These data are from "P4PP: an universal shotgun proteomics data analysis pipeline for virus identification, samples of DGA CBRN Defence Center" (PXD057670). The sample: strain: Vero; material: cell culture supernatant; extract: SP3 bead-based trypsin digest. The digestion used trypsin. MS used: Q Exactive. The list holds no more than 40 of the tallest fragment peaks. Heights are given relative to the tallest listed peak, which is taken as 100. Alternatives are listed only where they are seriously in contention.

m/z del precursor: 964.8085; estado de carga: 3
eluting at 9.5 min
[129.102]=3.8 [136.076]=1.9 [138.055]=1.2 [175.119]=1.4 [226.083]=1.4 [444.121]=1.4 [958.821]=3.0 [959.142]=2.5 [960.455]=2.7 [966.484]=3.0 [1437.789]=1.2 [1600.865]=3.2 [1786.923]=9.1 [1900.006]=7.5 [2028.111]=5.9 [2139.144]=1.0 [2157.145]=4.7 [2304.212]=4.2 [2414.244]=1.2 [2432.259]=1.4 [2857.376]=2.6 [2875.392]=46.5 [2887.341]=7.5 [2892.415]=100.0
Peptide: QNCDQFEKLGEYGFQNALIVRYTR
Conf.: 90%
Modifications: none
Intensity explained: 68%
Bond coverage: 9 of 23
From protein: Albumin (ALB, P02769)
Measured neutral mass: 2891.404 Da
Matched peaks: precursor = 2892.42 | y15 = 1786.92 | y16 = 1900.01 | y17 = 2028.11 | y18 = 2157.15 | y19 = 2304.21 | y13 = 1600.87 | precursor-NH3^3+ = 959.14 | imm Y = 136.08 | y1 = 175.12 | y20 = 2432.26 | b4-NH3 = 444.12 | b2-NH3 = 226.08 | y12 = 1437.79 | y20-H2O = 2414.24 | y18-H2O = 2139.14